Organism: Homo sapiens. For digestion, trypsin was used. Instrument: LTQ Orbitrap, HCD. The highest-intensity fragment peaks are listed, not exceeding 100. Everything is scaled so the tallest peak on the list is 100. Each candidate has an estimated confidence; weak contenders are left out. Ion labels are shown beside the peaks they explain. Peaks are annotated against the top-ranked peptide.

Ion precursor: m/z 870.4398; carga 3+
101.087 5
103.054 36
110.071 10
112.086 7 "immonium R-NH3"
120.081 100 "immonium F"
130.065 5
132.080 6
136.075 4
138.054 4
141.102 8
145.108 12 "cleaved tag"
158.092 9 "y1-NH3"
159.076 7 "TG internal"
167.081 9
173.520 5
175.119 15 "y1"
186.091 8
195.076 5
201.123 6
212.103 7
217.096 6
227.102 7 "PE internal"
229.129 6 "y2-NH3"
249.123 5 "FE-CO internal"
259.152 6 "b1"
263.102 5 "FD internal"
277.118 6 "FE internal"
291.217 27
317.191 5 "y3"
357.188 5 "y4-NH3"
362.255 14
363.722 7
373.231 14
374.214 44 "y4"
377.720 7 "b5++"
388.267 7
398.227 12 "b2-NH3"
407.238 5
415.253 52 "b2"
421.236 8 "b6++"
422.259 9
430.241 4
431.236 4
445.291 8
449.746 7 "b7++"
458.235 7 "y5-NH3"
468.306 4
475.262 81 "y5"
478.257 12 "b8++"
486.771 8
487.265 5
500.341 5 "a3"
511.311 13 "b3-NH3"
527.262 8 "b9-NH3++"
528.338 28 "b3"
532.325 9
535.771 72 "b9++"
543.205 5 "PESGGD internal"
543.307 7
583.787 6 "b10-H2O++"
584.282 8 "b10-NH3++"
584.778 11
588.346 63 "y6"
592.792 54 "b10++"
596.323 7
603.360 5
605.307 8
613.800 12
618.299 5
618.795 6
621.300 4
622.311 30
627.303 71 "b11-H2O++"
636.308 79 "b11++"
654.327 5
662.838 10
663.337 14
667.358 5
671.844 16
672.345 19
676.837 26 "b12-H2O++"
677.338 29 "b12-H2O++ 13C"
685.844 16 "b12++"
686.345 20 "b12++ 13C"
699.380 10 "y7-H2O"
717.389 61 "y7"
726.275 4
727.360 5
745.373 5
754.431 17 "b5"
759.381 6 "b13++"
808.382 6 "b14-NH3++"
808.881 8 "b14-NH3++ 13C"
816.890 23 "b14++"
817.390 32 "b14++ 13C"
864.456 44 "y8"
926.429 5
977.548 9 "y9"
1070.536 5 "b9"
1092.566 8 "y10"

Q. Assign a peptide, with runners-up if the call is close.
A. [+144.1021]-NRIPESGGDNSVFDIFELTGAAR, probability 99%

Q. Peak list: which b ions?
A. b1, b2, b3, b5, b6, b7, b8, b9, b10, b11, b12, b13 and b14.